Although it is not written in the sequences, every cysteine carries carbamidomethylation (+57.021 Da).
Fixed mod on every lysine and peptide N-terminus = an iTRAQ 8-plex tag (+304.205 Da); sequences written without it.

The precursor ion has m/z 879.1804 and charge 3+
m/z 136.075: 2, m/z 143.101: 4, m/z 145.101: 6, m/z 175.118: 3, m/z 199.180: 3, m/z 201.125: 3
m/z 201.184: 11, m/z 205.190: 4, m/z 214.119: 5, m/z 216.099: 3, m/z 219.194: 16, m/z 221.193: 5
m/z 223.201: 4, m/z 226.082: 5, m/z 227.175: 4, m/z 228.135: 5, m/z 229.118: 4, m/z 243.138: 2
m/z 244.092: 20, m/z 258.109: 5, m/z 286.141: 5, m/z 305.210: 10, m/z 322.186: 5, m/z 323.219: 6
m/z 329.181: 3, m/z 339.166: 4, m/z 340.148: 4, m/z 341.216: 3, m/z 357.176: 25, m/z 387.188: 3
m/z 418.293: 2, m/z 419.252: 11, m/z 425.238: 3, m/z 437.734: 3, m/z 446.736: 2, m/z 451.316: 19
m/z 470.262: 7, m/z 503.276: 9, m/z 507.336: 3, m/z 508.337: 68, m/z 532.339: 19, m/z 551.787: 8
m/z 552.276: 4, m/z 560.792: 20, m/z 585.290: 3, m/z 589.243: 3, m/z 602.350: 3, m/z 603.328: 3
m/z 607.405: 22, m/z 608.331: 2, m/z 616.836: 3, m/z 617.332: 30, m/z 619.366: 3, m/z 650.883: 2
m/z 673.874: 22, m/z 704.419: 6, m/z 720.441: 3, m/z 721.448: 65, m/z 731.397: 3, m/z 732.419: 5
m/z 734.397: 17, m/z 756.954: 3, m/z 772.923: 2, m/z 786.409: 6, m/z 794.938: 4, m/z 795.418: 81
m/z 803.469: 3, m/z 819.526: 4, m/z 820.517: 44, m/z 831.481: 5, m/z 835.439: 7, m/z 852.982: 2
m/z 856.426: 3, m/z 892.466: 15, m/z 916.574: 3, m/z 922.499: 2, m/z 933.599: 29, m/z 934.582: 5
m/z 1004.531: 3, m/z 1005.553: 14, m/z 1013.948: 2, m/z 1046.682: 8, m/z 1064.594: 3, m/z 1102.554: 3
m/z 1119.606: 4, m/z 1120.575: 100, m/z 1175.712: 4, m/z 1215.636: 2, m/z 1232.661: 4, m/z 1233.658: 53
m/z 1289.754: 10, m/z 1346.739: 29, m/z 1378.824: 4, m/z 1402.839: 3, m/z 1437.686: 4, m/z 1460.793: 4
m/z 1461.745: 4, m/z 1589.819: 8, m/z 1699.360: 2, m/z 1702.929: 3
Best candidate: NISDTGLDILNELLVNVGK
Probability correct: 0.99
Mods: only the fixed ones
Precursor error: +5.3 ppm
Cleavages seen: 18 of 18
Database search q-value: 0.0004
Species: Phaeodactylum tricornutum
Measured neutral mass: 2634.519 Da
Order not shown by the fragments: none
Fragment assignments: 199.18 is int IL-CO, 214.12 is int VN, 216.10 is int NE-CO, 226.08 is int NE-H2O, 227.18 is int IL, 228.14 is int LN, 229.12 is int LD, 244.09 is int NE, 286.14 is int GLD, 305.21 is intact tag, 339.17 is int LNE-H2O, 341.22 is int ILN, 357.18 is int LNE, 387.19 is int DTGL, 419.25 is b1, 451.32 is y1, 470.26 is int ILNE, 508.34 is y2, 532.34 is b2, 602.35 is b3-NH3, 607.41 is y3, 619.37 is b3, 704.42 is y4-NH3, 721.45 is y4, 734.40 is b4, 820.52 is y5, 835.44 is b5, 892.47 is b6, 916.57 is y6-NH3, 933.60 is y6, 1005.55 is b7, 1046.68 is y7, 1102.55 is b8-H2O, 1120.58 is b8, 1175.71 is y8, 1215.64 is b9-H2O, 1233.66 is b9, 1289.75 is y9, 1346.74 is b10, 1402.84 is y10, 1460.79 is b11, 1589.82 is b12, 1702.93 is b13

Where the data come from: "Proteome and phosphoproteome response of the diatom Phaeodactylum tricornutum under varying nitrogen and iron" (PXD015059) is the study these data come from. The sample was taken from Phaeodactylum tricornutum. Sample conditions: material: cells. Proteins were proteolysed with trypsin. Data acquired on LTQ Orbitrap Velos.